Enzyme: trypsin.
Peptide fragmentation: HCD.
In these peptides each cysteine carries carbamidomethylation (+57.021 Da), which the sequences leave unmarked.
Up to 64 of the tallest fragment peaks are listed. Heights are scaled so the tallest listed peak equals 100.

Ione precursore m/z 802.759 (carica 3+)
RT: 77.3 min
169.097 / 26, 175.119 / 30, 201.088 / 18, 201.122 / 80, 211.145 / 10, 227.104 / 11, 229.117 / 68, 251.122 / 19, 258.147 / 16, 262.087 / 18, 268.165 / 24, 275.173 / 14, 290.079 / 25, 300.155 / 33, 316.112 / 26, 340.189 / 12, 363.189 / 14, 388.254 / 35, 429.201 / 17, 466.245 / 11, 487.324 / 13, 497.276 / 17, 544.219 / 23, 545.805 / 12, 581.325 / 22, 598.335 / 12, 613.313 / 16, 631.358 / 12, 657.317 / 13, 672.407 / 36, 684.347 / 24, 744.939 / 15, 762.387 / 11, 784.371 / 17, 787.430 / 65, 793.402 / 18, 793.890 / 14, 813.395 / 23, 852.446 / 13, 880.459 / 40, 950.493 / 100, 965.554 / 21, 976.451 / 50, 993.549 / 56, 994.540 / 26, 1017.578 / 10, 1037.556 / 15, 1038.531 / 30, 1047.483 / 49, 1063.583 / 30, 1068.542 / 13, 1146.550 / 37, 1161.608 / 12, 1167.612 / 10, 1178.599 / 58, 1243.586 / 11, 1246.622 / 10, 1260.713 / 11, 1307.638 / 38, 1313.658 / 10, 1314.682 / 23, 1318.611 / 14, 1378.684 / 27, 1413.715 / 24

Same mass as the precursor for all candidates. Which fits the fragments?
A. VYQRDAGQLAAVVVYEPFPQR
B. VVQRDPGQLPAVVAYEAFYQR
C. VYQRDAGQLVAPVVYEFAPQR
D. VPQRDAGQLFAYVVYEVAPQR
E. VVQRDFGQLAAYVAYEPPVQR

VVQRDPGQLPAVVAYEAFYQR, listed as B. The b and y ions that match come to 1 for A, 16 for B, 1 for C, 2 for D and 2 for E.

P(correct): 99%
Peak annotations: y1 = 175.119 | int PAV = 268.165 | y3 = 466.245 | b9²⁺ = 497.276 | b10²⁺ = 545.805 | b11²⁺ = 581.325 | b5 = 598.335 | y4 = 613.313 | y5 = 684.347 | y6 = 813.395 | b8 = 880.459 | a9 = 965.554 | y7 = 976.451 | b9 = 993.549 | y8 = 1047.483 | y9 = 1146.550 | b12 = 1260.713 | y12 = 1413.715